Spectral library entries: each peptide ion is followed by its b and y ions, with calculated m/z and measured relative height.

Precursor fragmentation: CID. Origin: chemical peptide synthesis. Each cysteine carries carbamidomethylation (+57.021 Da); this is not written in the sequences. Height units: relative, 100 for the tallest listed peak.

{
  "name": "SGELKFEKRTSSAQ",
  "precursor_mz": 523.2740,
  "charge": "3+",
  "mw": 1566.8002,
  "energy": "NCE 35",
  "mz_array": [218.114, 274.103, 387.187, 389.214, 538.298, 591.317, 632.338, 647.859, 649.326, 675.854, 711.373, 712.381, 740.891, 791.393],
  "intensity_array": [1, 4, 2, 11, 3, 4, 4, 9, 2, 7, 100, 90, 3, 6],
  "assignment": ["y2", "b3", "b4", "y7^2", "b9^2", "y10^2", "b11^2", "y11^2", "y6", "b12^2", "b13^2", "y12^2", "y13^2", "b7"]
}

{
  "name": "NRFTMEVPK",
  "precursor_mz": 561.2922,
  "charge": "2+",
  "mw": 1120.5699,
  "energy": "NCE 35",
  "mz_array": [244.166, 271.151, 325.658, 343.234, 390.179, 439.713, 472.277, 488.239, 504.271, 519.267, 603.317, 650.308, 704.365, 779.350, 851.433, 878.419, 975.472],
  "intensity_array": [42, 1, 2, 12, 1, 2, 2, 4, 2, 2, 1, 3, 1, 39, 5, 100, 1],
  "assignment": ["y2", "b2", "b5^2", "y3", "b6^2", "b7^2", "y4", "b8^2", "y8^2", "b4", "y5", "b5", "y6", "b6", "y7", "b7", "b8"]
}

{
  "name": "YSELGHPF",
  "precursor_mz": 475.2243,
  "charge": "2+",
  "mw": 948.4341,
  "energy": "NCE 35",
  "mz_array": [251.103, 263.139, 285.655, 344.158, 350.177, 380.145, 393.693, 400.198, 457.219, 493.229, 550.251, 570.303, 687.310, 699.346, 786.378],
  "intensity_array": [51, 22, 2, 2, 2, 24, 15, 5, 98, 23, 7, 53, 15, 100, 30],
  "assignment": ["b2", "y2", "y5^2", "b6^2", "y6^2", "b3", "y7^2", "y3", "y4", "b4", "b5", "y5", "b6", "y6", "y7"]
}

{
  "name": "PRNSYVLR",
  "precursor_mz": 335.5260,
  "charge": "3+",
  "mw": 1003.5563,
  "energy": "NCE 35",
  "mz_array": [144.605, 175.119, 184.606, 194.139, 228.122, 254.161, 275.671, 288.203, 309.653, 319.187, 359.188, 368.204, 376.208, 387.271, 415.730, 454.259, 455.236, 550.335, 618.299],
  "intensity_array": [1, 7, 1, 8, 10, 3, 5, 70, 24, 14, 10, 6, 1, 100, 2, 11, 16, 6, 19],
  "assignment": ["y2^2", "y1", "b3^2", "y3^2", "b4^2", "b2", "y4^2", "y2", "b5^2", "y5^2", "b6^2", "b3", "y6^2", "y3", "b7^2", "y7^2", "b4", "y4", "b5"]
}

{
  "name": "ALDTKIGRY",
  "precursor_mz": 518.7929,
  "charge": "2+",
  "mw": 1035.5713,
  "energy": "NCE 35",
  "mz_array": [182.081, 185.128, 300.155, 318.695, 338.182, 369.219, 395.204, 401.203, 426.732, 428.256, 483.274, 508.288, 529.298, 636.383, 642.382, 699.404, 737.430, 852.457, 855.505],
  "intensity_array": [7, 14, 18, 6, 4, 64, 60, 26, 80, 57, 22, 100, 5, 34, 18, 2, 39, 38, 4],
  "assignment": ["y1", "b2", "b3", "y5^2", "y2", "y6^2", "y3", "b4", "y7^2", "b8^2", "y8^2", "y4", "b5", "y5", "b6", "b7", "y6", "y7", "b8"]
}

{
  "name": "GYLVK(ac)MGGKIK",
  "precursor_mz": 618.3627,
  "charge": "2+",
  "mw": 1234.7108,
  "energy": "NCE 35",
  "mz_array": [221.092, 260.197, 317.191, 334.176, 388.292, 402.244, 433.245, 445.313, 451.778, 488.768, 502.335, 508.320, 545.310, 589.852, 603.350, 633.375, 734.391, 791.412, 803.481, 848.433, 902.549, 976.528, 1015.633, 1089.613],
  "intensity_array": [17, 6, 4, 40, 4, 7, 10, 8, 23, 2, 39, 60, 2, 5, 16, 60, 13, 4, 100, 5, 55, 15, 15, 38],
  "assignment": ["b2", "y2", "y6^2", "b3", "y3", "y7^2", "b4", "y4", "y8^2", "b9^2", "y5", "y9^2", "b10^2", "y10^2", "b5", "y6", "b6", "b7", "y7", "b8", "y8", "b9", "y9", "b10"]
}

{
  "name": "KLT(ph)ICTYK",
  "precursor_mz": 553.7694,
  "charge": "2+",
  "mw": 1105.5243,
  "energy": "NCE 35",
  "mz_array": [242.186, 268.646, 310.176, 342.673, 411.224, 423.200, 433.180, 480.717, 489.722, 536.284, 571.254, 684.339, 696.315, 797.363, 865.353, 960.426, 978.437],
  "intensity_array": [65, 1, 17, 16, 16, 14, 1, 3, 2, 23, 47, 100, 4, 5, 15, 9, 17],
  "assignment": ["b2", "b4^2", "y2", "y5^2", "y3", "b3", "y6^2", "b7^2", "y7^2", "b4", "y4", "y5", "b5", "b6", "y6", "b7", "y7"]
}

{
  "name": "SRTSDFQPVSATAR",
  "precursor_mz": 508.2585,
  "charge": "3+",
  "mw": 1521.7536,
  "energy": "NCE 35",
  "mz_array": [175.119, 244.140, 246.156, 347.204, 351.201, 411.691, 415.230, 418.241, 432.220, 460.217, 488.764, 547.247, 553.267, 588.786, 589.794, 604.341, 639.310, 640.318, 674.828, 694.315, 701.394, 822.374],
  "intensity_array": [3, 2, 5, 15, 100, 67, 6, 8, 3, 8, 7, 6, 15, 4, 3, 5, 4, 2, 2, 6, 75, 36],
  "assignment": ["y1", "b2", "y2", "y3", "y7^2", "b7^2", "y8^2", "y4", "b4", "b8^2", "y9^2", "b5", "b10^2", "b11^2", "y11^2", "y6", "b12^2", "y12^2", "b13^2", "b6", "y7", "b7"]
}

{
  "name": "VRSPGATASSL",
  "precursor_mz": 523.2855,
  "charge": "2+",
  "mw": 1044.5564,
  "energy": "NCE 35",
  "mz_array": [219.134, 256.177, 306.166, 343.209, 370.706, 377.203, 414.222, 440.262, 457.738, 478.251, 497.283, 549.288, 568.320, 669.368, 703.362, 740.405, 790.394, 827.437, 914.469],
  "intensity_array": [43, 16, 24, 24, 17, 9, 22, 100, 74, 28, 3, 2, 38, 29, 22, 72, 21, 72, 12],
  "assignment": ["y2", "b2", "y3", "b3", "b8^2", "y4", "b9^2", "b4", "b10^2", "y5", "b5", "y6", "b6", "b7", "y8", "b8", "y9", "b9", "b10"]
}